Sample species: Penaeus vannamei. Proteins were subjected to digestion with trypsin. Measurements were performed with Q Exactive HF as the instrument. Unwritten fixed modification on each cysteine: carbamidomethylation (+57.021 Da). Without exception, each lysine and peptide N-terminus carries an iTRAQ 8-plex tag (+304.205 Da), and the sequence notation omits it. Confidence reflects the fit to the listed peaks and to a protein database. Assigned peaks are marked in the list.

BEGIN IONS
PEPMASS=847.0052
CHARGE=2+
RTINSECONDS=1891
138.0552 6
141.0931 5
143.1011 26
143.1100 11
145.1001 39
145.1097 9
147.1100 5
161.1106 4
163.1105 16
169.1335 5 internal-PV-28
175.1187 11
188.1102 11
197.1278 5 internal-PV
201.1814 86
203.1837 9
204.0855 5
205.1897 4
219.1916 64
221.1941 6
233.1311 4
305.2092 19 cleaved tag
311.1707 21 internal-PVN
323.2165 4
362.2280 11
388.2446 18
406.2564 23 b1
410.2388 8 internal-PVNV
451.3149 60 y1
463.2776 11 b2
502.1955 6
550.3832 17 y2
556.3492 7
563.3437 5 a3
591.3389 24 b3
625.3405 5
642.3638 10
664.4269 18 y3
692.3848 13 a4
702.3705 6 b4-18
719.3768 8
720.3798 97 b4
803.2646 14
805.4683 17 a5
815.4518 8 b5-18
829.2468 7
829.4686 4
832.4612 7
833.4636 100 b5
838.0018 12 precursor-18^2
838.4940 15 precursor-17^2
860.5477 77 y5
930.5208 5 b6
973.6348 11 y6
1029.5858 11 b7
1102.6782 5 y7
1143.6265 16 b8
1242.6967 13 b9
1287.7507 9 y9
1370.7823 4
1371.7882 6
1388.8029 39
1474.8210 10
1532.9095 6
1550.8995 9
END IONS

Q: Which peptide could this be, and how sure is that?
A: TGQEIPVNVK
Confidence: 99%
Also possible: n/a

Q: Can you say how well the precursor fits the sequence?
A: Calculation gives m/z 847.0088, hence an error of -4.3 ppm.

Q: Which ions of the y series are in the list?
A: y1, y2, y3, y5, y6, y7 and y9.